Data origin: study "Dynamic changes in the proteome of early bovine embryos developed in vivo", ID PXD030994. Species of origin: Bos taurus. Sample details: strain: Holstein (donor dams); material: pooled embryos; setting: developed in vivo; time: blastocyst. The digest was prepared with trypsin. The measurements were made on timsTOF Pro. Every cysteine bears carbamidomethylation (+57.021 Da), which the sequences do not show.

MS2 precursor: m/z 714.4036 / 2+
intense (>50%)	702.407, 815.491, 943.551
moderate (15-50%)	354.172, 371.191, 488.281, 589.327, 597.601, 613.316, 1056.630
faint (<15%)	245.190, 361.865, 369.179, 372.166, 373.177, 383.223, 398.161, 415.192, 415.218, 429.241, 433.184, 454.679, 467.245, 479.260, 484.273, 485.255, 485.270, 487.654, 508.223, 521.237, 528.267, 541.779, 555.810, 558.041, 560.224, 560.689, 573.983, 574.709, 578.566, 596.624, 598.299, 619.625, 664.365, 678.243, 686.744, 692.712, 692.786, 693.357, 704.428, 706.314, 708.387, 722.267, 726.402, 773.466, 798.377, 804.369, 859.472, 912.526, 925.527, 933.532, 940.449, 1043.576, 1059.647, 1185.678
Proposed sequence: ELELQILTEAIR [99%]
Modified residues: none | Molecular formula: C63H110N16O21 | Matched intensity: 59% | Protein's organism: Bos taurus | Neutral mass: 1426.793 Da | Order not fixed by the main ion series: E1-L2, E9-R12
Fragment assignments:
ion	m/z
internal-ELQ	371.191
internal-LTEA	415.218
b4-H2O	467.245
internal-LELQ	484.273
b4	485.255
y4	488.281
y5	589.327
b5	613.316
y6	702.407
b6-H2O	708.387
b6	726.402
y7	815.491
y8-H2O	925.527
y8	943.551
y9	1056.630
y10	1185.678